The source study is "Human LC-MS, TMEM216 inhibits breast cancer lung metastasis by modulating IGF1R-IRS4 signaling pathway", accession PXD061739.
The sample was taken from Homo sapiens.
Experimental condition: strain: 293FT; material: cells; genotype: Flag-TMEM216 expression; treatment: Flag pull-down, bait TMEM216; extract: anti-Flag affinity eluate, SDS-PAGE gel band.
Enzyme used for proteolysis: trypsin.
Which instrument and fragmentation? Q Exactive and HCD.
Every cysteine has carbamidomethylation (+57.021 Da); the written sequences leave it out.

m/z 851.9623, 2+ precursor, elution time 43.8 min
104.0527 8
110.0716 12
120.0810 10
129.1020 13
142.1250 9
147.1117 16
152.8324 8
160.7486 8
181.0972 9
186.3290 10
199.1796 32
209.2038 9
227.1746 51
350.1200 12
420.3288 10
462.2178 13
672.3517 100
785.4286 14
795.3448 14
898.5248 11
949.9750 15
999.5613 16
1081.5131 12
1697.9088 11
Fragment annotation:
* 147.1117 = y1
* 462.2178 = y4
* 672.3517 = y6
* 785.4286 = y7
* 898.5248 = y8
* 999.5613 = y9
* 227.1746 = b2
* 129.1020 = y1-H2O
* 199.1796 = a2
* 350.1200 = int MAM(+15.99)
* 104.0527 = M immonium
Hits:
1. LIMAM(+15.99)QTLIPIDEAK (favoured, 80%)
2. LIM(+15.99)AMQTLIPIDEAK (outside chance, 20%)
The site of the modification is ambiguous.
From protein: Importin-4 (IPO4, Q8TEX9)
Position in protein: 206-220
Organism: Homo sapiens
Observed mass: 1701.910 Da